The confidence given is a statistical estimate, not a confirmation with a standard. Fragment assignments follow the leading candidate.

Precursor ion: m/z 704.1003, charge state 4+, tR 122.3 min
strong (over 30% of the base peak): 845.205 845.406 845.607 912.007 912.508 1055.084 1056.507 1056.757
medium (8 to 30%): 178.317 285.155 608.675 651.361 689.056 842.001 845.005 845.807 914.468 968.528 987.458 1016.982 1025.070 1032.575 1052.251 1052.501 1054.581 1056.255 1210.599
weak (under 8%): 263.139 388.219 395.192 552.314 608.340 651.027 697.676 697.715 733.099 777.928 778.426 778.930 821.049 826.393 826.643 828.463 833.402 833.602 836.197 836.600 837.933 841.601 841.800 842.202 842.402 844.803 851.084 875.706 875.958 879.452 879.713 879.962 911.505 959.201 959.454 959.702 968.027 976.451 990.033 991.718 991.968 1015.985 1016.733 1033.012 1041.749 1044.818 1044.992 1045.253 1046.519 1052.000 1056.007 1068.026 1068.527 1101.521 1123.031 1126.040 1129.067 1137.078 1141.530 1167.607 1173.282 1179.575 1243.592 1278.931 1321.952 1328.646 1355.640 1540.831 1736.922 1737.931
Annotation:
1137.078,y21²⁺
851.084,y23³⁺
914.468,z17²⁺
1129.067,z21²⁺
1210.599,z22²⁺
263.139,b2
395.192,c3
987.458,c8
1141.530,c10
1243.592,c22²⁺
1328.646,c24²⁺
Likeliest peptide: YVDYVGSWGPM[+15.9949]ILGHSHPDVLEAVR
Estimated probability: 90%
Chemical formula: C128H189N33O37S | Monoisotopic mass: 2812.3643 Da | Precursor error: +2.8 ppm | Explained intensity: 7% | Bond coverage: 7 of 24 | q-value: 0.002

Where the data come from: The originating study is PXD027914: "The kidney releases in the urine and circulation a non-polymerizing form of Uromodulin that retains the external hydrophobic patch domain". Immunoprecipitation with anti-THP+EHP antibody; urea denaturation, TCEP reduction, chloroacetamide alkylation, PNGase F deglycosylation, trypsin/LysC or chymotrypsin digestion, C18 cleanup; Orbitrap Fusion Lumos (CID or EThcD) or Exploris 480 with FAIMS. Experimental condition: organism: Homo sapiens; method: Orbitrap Fusion Lumos, trypsin digest, EThcD. Proteins were digested with trypsin. Precursor fragmentation: EThcD.